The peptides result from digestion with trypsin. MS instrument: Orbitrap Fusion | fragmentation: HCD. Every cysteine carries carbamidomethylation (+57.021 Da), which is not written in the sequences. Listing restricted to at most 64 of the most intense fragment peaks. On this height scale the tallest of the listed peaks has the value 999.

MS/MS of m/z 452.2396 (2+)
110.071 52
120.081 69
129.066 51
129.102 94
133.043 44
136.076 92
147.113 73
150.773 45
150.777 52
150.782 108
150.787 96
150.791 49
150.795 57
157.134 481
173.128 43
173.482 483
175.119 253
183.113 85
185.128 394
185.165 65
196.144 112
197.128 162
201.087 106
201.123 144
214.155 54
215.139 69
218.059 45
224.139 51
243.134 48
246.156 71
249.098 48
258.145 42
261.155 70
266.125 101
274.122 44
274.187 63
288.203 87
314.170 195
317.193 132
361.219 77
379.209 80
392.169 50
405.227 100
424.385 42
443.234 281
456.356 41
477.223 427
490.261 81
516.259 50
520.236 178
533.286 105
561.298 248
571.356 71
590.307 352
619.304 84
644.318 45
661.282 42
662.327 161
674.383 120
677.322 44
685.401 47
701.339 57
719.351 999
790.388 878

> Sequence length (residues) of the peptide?
8 residues long.

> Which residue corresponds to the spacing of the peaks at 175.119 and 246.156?
Taking the difference yields 71.037, in agreement with alanine (A), residue mass 71.037.

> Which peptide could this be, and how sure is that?
IAELCAAR [high, 99%]

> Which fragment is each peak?
133.043: imm(C(cam)), 157.134: a2, 175.119: y1, 185.128: b2, 201.087: AE internal, 215.139: EL-CO internal, 243.134: EL internal, 246.156: y2, 274.122: LC internal, 314.170: b3, 317.193: y3, 443.234: parent-H2O++, 477.223: y4, 590.307: y5, 701.339: y6-H2O, 719.351: y6, 790.388: y7

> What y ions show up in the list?
y1, y2, y3, y4, y5, y6 and y7.